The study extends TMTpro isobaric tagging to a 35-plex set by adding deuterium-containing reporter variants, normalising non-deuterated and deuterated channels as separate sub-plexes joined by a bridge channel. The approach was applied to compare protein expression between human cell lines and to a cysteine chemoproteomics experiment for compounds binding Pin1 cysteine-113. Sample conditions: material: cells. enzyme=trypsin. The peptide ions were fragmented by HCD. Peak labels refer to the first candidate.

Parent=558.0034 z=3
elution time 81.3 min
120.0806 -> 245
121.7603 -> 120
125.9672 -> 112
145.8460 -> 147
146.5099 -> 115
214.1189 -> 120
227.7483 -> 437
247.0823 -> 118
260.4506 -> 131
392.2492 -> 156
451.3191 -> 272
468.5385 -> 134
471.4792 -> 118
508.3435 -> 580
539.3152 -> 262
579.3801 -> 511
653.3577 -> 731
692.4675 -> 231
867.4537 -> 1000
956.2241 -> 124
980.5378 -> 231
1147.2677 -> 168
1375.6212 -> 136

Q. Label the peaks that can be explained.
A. 451.3191 is y1+ | 508.3435 is y2+ | 579.3801 is y3+ | 692.4675 is y4+ | 392.2492 is b1+ | 539.3152 is b2+ | 653.3577 is b3+ | 867.4537 is b5+ | 980.5378 is b6+ | 214.1189 is internal-NV | 120.0806 is immonium F

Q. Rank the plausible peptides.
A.
- [TMTpro]-SFNVDLLAGK[TMTpro] (99%)

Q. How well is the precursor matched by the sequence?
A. By calculation the m/z is 558.0024, which means an error of +1.9 ppm.

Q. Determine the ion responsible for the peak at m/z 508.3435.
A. m/z: 508.3435 | Ion: y2+ | Description: the last 2 residues (GK), charge 1+